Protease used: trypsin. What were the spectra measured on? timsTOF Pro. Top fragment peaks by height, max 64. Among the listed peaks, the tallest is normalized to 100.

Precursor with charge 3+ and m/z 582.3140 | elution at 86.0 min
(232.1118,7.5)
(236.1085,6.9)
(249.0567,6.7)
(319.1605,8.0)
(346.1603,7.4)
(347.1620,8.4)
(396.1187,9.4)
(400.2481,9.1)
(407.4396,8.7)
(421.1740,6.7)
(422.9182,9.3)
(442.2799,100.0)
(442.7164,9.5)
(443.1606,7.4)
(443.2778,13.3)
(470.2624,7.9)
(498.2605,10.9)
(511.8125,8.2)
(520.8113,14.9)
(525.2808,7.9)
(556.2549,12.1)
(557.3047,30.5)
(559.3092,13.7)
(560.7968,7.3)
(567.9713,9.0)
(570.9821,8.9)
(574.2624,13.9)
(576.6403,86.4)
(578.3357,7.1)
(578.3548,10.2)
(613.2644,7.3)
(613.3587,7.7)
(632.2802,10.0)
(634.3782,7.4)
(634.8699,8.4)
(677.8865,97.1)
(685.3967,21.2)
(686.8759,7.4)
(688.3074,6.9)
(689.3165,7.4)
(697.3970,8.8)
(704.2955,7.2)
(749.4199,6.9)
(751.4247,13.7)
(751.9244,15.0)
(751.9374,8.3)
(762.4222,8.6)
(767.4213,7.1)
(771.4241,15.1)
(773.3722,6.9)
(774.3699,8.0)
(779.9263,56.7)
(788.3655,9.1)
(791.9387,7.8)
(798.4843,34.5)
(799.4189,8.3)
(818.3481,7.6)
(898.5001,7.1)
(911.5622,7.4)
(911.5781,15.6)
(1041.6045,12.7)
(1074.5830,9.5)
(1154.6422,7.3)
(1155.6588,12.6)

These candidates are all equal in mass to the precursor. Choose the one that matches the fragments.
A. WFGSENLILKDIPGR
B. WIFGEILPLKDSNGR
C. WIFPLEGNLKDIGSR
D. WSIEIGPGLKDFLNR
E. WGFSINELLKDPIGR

Which one? E, WGFSINELLKDPIGR. A count of matched b and y ions gives 8 for A, 1 for B, 1 for C, 1 for D and 11 for E.

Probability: 0.90
Peak assignments: 442.2799 = y4, 470.2624 = INEL internal, 511.8125 = y9-H2O^2, 520.8113 = y9^2, 557.3047 = y5, 576.6403 = precursor-NH3^3, 634.3782 = y11^2, 677.8865 = y12^2, 685.3967 = y6, 688.3074 = b6-NH3, 751.4247 = y13^2, 751.9244 = y13^2 iso1, 771.4241 = y14-NH3^2, 779.9263 = y14^2, 798.4843 = y7, 911.5622 = y8, 1154.6422 = y10